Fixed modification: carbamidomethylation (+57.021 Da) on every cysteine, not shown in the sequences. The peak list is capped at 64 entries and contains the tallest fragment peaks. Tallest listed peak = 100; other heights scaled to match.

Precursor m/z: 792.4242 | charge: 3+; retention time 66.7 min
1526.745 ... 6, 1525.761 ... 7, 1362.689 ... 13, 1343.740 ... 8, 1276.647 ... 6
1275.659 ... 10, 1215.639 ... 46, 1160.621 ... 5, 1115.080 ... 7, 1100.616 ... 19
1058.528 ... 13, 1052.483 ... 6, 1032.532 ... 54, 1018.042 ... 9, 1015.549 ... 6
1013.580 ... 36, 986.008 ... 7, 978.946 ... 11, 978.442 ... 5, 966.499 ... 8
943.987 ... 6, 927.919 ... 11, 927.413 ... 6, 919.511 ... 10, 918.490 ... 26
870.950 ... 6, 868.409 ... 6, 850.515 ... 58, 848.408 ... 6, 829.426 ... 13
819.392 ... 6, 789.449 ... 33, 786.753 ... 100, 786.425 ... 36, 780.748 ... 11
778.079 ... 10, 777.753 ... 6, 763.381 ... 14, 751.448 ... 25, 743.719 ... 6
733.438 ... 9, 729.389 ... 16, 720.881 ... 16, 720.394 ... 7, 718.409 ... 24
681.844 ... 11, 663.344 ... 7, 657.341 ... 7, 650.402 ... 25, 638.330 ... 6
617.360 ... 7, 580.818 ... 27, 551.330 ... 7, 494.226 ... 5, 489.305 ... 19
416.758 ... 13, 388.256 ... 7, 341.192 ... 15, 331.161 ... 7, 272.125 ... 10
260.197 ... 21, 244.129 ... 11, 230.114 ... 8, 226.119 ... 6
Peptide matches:
- [Acetyl]-AARPLVTVYSDKNEATQTQIK (confident)
Formula: C103H171N29O35
Precursor mass error: +0.6 ppm
Share of listed intensity explained: 84%
Residues whose order the peaks leave open: A1-R3, P4-L5
Interpreted peaks:
230.114 → int TQ
244.129 → int DK
260.197 → y2
331.161 → int SDK
341.192 → b3
388.256 → y3
416.758 → b8-H2O(2+)
489.305 → y4
494.226 → int YSDK
551.330 → b5
580.818 → y10(2+)
617.360 → y5
638.330 → y11(2+)
650.402 → b6
681.844 → y12(2+)
718.409 → y6
720.394 → b13-H2O(2+)
720.881 → b13-NH3(2+)
729.389 → b13(2+)
733.438 → b7-H2O
751.448 → b7
763.381 → y13(2+)
786.425 → precursor-H2O(3+)
786.753 → precursor-NH3(3+)
789.449 → y7
829.426 → b15(2+)
850.515 → b8
870.950 → b16-H2O(2+)
918.490 → y8
943.987 → b17(2+)
986.008 → b18-NH3(2+)
1013.580 → b9
1018.042 → y18(2+)
1032.532 → y9
1058.528 → b19(2+)
1100.616 → b10
1115.080 → b20(2+)
1160.621 → y10
1215.639 → b11
1275.659 → y11
1343.740 → b12
1362.689 → y12
1525.761 → y13

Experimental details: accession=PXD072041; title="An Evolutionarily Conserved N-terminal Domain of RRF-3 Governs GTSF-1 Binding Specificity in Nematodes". Species in the dataset: Caenorhabditis briggsae and Pristionchus pacificus. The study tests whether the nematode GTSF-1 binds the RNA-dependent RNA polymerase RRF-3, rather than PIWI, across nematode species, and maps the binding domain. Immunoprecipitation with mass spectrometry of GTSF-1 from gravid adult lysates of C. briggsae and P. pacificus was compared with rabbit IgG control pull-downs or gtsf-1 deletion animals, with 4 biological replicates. Experimental condition: material: whole animals (gravid adults); genotype: wild type; treatment: IgG control (rabbit IgG); time: adult; extract: immunoprecipitation. Cleaved with trypsin. Precursors were fragmented using HCD; instrument: Q Exactive Plus.